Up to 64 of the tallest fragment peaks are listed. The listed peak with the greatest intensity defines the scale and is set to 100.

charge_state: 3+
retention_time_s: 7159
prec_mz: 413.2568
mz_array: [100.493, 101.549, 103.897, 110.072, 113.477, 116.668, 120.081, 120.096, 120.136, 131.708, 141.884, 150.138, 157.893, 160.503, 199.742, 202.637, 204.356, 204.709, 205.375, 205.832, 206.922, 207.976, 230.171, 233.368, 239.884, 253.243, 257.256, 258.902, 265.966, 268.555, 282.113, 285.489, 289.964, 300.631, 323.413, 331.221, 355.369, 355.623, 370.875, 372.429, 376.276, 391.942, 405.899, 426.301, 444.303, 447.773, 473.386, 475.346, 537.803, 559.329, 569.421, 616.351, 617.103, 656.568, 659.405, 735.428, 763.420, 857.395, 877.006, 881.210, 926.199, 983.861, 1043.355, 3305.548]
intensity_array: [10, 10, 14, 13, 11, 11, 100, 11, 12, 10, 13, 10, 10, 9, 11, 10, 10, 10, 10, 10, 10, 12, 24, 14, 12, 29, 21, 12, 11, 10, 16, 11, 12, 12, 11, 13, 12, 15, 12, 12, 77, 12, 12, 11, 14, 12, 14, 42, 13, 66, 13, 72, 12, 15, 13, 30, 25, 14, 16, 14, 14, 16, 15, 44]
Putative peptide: (+229.16)-TLDGFVK(+229.16) (high, 99%)
Chemical formula: C52[13C]8H98N10[15N]2O15
Calculated monoisotopic mass: 1236.7484 Da
Precursor mass error: +0.2 ppm
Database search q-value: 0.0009
Order taken from the database: none
Peak assignments:
ion	m/z
imm F	120.081
whole tag	230.171
b1	331.221
y1	376.276
b2	444.303
y2	475.346
b3	559.329
b4	616.351
a5	735.428
b5	763.420

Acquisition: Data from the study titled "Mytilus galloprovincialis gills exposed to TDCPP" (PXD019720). In terms of species, the sample is from Mytilus galloprovincialis. Protease used: trypsin. Instrument | LTQ Orbitrap Elite.